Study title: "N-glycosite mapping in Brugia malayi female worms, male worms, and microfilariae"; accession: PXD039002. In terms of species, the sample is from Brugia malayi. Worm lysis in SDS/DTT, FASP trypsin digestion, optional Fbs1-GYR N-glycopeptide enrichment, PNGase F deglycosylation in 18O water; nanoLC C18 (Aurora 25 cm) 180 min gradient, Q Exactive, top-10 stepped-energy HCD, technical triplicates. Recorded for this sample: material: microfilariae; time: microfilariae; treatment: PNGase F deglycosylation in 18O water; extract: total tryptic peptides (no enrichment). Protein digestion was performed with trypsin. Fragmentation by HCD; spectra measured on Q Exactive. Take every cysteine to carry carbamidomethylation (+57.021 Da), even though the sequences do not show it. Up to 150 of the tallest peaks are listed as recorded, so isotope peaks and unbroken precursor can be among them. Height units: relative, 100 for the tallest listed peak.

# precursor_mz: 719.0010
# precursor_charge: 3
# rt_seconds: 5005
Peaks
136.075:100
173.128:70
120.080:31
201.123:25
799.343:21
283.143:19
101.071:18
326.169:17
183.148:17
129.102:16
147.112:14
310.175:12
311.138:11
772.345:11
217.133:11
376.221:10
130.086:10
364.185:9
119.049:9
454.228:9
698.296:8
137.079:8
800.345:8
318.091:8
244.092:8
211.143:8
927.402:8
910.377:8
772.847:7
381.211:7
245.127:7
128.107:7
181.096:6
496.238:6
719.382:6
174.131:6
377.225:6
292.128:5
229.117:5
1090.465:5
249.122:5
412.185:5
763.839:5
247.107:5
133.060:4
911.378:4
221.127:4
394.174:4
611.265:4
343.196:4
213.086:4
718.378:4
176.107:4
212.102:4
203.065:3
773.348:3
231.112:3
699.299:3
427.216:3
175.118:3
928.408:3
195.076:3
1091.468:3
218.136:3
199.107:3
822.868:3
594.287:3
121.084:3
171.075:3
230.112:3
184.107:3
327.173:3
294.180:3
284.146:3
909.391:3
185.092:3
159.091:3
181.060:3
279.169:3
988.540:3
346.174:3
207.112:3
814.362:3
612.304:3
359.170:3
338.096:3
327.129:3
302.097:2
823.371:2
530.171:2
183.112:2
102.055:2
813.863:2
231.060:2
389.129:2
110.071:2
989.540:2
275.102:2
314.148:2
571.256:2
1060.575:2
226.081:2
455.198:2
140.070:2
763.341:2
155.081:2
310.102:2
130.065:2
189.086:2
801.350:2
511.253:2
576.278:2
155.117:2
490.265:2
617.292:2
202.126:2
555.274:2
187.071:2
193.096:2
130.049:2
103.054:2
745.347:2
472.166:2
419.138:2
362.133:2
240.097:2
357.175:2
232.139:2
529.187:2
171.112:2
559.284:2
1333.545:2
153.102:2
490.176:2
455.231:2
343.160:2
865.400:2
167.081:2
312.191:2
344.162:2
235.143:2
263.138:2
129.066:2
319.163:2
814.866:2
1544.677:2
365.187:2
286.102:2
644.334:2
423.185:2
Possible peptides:
  TVYFTPLDQYQTSDDAYK: very high, 99%
Modified residues: none
Molecular formula: C98H139N21O34
Mass error: +0.9 ppm
Backbone bonds with an ion: 14 of 17
Protein: Uncharacterized protein (Bma-dig-1, A0A4E9F4E4)
Position in protein: 1129-1146
Taxon: Brugia malayi
Observed mass: 2153.981 Da
Order taken from the database: T1-V2, P6-L7, D8-Q9
Marked peaks: 147.112 -> y1 | 310.175 -> y2 | 381.211 -> y3 | 496.238 -> y4 | 611.265 -> y5 | 698.296 -> y6 | 799.343 -> y7 | 927.402 -> y8 | 1090.465 -> y9 | 1333.545 -> y11 | 772.345 -> y13(2+) | 822.868 -> y14(2+) | 201.123 -> b2 | 364.185 -> b3 | 511.253 -> b4 | 612.304 -> b5 | 129.102 -> y1-18 | 130.086 -> y1-17 | 909.391 -> y8-18 | 910.377 -> y8-17 | 455.198 -> y8-18(2+) | 763.341 -> y13-18(2+) | 763.839 -> y13-17(2+) | 813.863 -> y14-18(2+) | 183.112 -> b2-18 | 346.174 -> b3-18 | 594.287 -> b5-18 | 173.128 -> a2 | 171.075 -> internal TS-18 | 171.112 -> internal TP-28 | 181.096 -> internal TP-18 | 183.148 -> internal PL-28 | 187.071 -> internal DA | 189.086 -> internal TS | 199.107 -> internal TP | 203.065 -> internal SD | 211.143 -> internal PL | 212.102 -> internal QT-18 | 221.127 -> internal FT-28 | 229.117 -> internal LD | 230.112 -> internal QT | 231.060 -> internal DD | 231.112 -> internal FT-18 | 235.143 -> internal VY-28 | 244.092 -> internal DQ | 249.122 -> internal FT | 263.138 -> internal VY | 283.143 -> internal YF-28 | 292.128 -> internal QY | 294.180 -> internal TPL-18 | 302.097 -> internal DDA | 311.138 -> internal YF | 312.191 -> internal TPL | 318.091 -> internal SDD | 326.169 -> internal PLD | 357.175 -> internal LDQ | 389.129 -> internal SDDA | 394.174 -> internal YFT-18 | 412.185 -> internal YFT | 419.138 -> internal TSDD | 427.216 -> internal TPLD | 454.228 -> internal PLDQ | 617.292 -> internal PLDQY | 745.347 -> internal PLDQYQ | 101.071 -> immonium Q | 120.080 -> immonium F | 136.075 -> immonium Y | 121.084 -> immonium F+i | 137.079 -> immonium Y+i | 174.131 -> a2+i | 202.126 -> b2+i | 284.146 -> internal YF-28+i | 327.173 -> internal PLD+i | 365.187 -> b3+i | 455.231 -> internal PLDQ+i | 699.299 -> y6+i | 772.847 -> y13(2+)+i | 773.348 -> y13(2+)+2i | 800.345 -> y7+i | 801.350 -> y7+2i | 814.362 -> y14-18(2+)+i | 814.866 -> y14-18(2+)+2i | 823.371 -> y14(2+)+i | 911.378 -> y8-17+i | 928.408 -> y8+i | 1091.468 -> y9+i